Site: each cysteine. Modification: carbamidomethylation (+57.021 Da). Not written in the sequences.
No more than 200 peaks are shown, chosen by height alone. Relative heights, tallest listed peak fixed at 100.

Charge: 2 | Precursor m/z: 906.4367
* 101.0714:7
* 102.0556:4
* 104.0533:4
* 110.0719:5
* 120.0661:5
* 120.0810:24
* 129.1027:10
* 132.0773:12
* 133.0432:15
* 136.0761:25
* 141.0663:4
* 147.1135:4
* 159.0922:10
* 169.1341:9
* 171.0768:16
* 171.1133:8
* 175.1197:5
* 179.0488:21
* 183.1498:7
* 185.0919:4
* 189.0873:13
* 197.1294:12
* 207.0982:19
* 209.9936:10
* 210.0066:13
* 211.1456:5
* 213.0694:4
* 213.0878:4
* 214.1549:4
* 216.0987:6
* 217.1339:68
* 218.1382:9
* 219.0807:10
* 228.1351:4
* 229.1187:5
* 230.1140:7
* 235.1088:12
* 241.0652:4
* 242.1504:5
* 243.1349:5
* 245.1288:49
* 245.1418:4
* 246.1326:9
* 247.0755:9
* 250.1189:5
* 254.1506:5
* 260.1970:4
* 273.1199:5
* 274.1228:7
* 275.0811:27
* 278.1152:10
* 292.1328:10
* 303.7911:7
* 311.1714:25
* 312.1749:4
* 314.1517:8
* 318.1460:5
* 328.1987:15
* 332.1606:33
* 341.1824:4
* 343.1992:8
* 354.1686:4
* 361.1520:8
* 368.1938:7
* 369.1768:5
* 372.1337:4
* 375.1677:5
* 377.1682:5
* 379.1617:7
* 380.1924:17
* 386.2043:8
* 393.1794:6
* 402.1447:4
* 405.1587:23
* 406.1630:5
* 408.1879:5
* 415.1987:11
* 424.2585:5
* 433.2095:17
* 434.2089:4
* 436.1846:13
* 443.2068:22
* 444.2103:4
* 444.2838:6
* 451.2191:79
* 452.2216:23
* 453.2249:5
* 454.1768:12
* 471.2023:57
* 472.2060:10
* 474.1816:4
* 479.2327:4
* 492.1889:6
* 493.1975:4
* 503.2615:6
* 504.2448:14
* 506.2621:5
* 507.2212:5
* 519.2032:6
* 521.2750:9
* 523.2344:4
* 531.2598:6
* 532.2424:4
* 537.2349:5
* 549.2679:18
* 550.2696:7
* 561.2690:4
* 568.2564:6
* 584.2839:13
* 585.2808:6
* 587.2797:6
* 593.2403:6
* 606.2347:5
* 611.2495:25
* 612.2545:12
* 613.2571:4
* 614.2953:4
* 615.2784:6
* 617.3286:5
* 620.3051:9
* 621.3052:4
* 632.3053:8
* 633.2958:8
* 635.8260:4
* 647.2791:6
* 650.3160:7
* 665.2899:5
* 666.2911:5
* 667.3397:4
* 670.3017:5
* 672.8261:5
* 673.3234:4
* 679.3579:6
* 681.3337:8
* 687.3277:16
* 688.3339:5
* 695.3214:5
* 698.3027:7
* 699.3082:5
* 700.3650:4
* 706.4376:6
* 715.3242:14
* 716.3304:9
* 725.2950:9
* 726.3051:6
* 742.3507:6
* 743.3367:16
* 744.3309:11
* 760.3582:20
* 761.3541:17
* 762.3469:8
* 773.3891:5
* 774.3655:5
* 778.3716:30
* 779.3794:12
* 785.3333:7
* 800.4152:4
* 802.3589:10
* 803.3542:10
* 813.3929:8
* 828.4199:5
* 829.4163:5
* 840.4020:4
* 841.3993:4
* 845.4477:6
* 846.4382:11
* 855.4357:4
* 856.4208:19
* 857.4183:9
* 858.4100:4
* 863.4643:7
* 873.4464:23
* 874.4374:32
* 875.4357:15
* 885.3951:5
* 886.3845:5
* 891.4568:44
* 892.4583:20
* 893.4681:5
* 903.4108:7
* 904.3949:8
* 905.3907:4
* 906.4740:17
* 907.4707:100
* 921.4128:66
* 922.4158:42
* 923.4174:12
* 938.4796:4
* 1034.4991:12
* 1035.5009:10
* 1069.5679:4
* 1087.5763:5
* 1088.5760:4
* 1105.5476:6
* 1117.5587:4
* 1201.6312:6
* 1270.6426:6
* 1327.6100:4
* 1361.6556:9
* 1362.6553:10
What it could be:
#1 LGTNYTQLPVNCPFST (prob. 0.99)
Modifications: only the fixed ones; Precursor error: +1.6 ppm; Explained intensity: 50%; Bonds covered: 12 of 15; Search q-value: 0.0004; Protein: Catalase (LOC116300772, A0A6P8IFP3); Peptide ends: one end was not made by the enzyme; Order taken from the database: L1-G2, T3-N4, P9-V10
What each peak is: 101.0714 (immonium Q), 102.0556 (y1-18), 120.0661 (y1), 120.0810 (immonium F), 133.0432 (immonium C(cam)), 136.0761 (immonium Y), 171.1133 (b2), 189.0873 (y2-18), 207.0982 (y2), 254.1506 (b3-18), 273.1199 (int. GTN), 311.1714 (int. PVN), 312.1749 (int. PVN isotope), 314.1517 (int. PFS-18), 332.1606 (int. PFS), 343.1992 (int. TQL), 354.1686 (y3), 361.1520 (int. TNY-18), 368.1938 (b4-18), 369.1768 (b4-17), 372.1337 (int. NCP), 375.1677 (int. YTQ-18), 379.1617 (int. TNY), 386.2043 (b4), 393.1794 (int. YTQ), 405.1587 (int. CPF), 406.1630 (int. CPF isotope), 424.2585 (int. LPVN), 433.2095 (y4-18), 434.2089 (y4-18 isotope), 436.1846 (int. GTNY), 451.2191 (y4), 452.2216 (y4 isotope), 453.2249 (y4 2nd isotope), 471.2023 (int. PVNC), 472.2060 (int. PVNC isotope), 492.1889 (int. CPFS), 506.2621 (int. YTQL), 507.2212 (int. NYTQ), 519.2032 (int. NCPF), 521.2750 (a5), 531.2598 (b5-18), 532.2424 (b5-17), 549.2679 (b5), 550.2696 (b5 isotope), 568.2564 (int. PVNCP), 593.2403 (y5-18), 611.2495 (y5), 612.2545 (y5 isotope), 613.2571 (y5 2nd isotope), 632.3053 (b6-18), 633.2958 (b6-17), 650.3160 (b6), 715.3242 (int. PVNCPF), 716.3304 (int. PVNCPF isotope), 725.2950 (y6), 726.3051 (y6 isotope), 760.3582 (b7-18), 778.3716 (b7), 779.3794 (b7 isotope), 863.4643 (a8), 873.4464 (b8-18), 874.4374 (b8-17), 875.4357 (b8-17 isotope), 891.4568 (b8), 892.4583 (b8 isotope), 893.4681 (b8 2nd isotope), 903.4108 (y8-18), 904.3949 (y8-17), 905.3907 (y8-17 isotope), 921.4128 (y8), 922.4158 (y8 isotope), 923.4174 (y8 2nd isotope), 1034.4991 (y9), 1035.5009 (y9 isotope), 1069.5679 (b10-18), 1087.5763 (b10), 1088.5760 (b10 isotope), 1201.6312 (b11), 1361.6556 (b12), 1362.6553 (b12 isotope)

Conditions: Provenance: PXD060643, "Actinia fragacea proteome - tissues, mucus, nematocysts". organism=Actinia fragacea. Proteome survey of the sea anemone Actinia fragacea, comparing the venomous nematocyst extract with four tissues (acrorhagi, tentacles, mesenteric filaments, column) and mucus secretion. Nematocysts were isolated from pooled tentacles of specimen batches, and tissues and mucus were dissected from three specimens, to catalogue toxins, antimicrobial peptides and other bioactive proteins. SDT lysis with sonication (tissues homogenised), FASP with trypsin digestion, C18 desalting; nano-LC-MS/MS on PepMap C18 column, Q Exactive HF, positive mode, data-dependent top-15 acquisition. Experimental condition: extract: SDT buffer protein extract, trypsin digest. Protease for the digest: trypsin. Instrument and fragmentation method: Q Exactive HF, HCD.